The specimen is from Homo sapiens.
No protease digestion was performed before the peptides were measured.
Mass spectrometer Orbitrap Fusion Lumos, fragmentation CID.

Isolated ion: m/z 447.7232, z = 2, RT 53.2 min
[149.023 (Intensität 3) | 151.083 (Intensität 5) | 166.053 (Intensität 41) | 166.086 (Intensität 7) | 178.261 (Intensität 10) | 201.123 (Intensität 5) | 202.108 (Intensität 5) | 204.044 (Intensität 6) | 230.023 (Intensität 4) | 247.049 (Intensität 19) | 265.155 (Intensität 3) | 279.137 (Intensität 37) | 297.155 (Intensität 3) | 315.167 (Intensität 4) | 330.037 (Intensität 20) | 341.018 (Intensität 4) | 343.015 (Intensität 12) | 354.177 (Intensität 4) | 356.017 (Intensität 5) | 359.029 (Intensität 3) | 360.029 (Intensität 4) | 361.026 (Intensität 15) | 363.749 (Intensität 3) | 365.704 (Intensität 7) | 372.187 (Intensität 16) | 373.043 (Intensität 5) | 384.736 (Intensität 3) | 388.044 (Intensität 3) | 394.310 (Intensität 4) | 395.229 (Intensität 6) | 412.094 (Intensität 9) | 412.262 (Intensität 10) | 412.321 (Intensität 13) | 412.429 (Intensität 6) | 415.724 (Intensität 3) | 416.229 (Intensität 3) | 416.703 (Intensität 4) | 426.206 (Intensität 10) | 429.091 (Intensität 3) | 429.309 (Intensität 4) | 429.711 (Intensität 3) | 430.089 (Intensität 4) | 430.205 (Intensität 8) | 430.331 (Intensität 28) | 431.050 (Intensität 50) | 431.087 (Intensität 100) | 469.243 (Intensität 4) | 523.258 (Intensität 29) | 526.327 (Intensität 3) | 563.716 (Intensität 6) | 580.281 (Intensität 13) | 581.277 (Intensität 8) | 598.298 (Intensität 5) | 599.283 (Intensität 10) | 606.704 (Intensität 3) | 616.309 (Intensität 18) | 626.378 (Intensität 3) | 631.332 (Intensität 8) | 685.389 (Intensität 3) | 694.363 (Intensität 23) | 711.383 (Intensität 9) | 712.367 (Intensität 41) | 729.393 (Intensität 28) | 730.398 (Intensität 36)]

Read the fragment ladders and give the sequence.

The 2+ precursor ion, m/z 447.7232, has neutral mass 893.432 Da.

We read the y series from the C-terminus, starting from water plus a proton (19.018):
y1 166.053: +147.035 = M(+15.99)
y2 279.137: +113.084 = L/I
y3 426.206: +147.069 = F
y4 523.258: +97.052 = P
y5 580.281: +57.023 = G
Step from the last y ion to MH+: 314.16 = a gap (could be K + W, in either order)

Beginning at a proton (1.007), read the b ions from the N-terminus:
b2 201.123: +200.116 = a gap (could be L/I + S, or T + V, in either order)
b3 315.167: +114.044 = N
b4 372.187: +57.020 = G
b5 469.243: +97.056 = P
b6 616.309: +147.066 = F
b7 729.393: +113.084 = L/I
The gap from the last b ion to the whole peptide (MH+, less water) is 147.04, which corresponds to M(+15.99)

Sequence with mass gaps: [200.116 Da]NGPFLM[+15.9949]. Mass does not tell L from I, so L stands for either.

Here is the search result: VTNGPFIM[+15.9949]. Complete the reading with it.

Gap 200.116 -> VT (200.116)
The peptide's calculated mass is 893.432 Da.

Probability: 99%
What each peak is: {"y1": 166.05, "b2": 201.12, "y2": 279.14, "b3-18": 297.16, "b3": 315.17, "b4-18": 354.18, "b4": 372.19, "prec-64(2+)": 415.72, "prec-64(2+) isotope": 416.23, "y3": 426.21, "b5": 469.24, "y4": 523.26, "y5": 580.28, "b6-18": 598.30, "b6-17": 599.28, "b6": 616.31, "b7-18": 711.38, "b7-17": 712.37, "b7": 729.39}